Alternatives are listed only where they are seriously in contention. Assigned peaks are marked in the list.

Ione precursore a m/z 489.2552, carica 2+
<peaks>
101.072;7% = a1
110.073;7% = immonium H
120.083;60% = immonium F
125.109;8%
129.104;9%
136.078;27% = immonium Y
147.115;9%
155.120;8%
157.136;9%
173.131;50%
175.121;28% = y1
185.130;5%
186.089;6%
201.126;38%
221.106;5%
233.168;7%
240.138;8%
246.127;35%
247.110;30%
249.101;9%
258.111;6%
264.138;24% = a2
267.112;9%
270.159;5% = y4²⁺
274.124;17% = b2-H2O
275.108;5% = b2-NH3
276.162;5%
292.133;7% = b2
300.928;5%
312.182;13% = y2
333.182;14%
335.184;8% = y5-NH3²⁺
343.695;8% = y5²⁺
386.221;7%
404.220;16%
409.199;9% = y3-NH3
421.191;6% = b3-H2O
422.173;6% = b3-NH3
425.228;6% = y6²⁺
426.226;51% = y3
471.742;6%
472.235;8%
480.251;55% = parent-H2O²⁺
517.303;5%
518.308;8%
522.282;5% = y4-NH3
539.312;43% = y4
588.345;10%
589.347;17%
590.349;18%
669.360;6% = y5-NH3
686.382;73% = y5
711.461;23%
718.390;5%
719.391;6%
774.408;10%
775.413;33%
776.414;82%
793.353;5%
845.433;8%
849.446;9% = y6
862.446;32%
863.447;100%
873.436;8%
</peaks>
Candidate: QYFINHR 0.99
PTMs: none; Share of listed intensity explained: 42%; Bonds covered: 6 of 6; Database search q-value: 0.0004; Specificity: one end was not made by the enzyme; Order taken from the database: none

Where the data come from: Recorded for this sample: material: bacterial cells; medium: meat simulation medium; time: exponential growth phase. Proteins were cut into peptides with trypsin. Data were collected with HCD fragmentation on Q Exactive HF-X.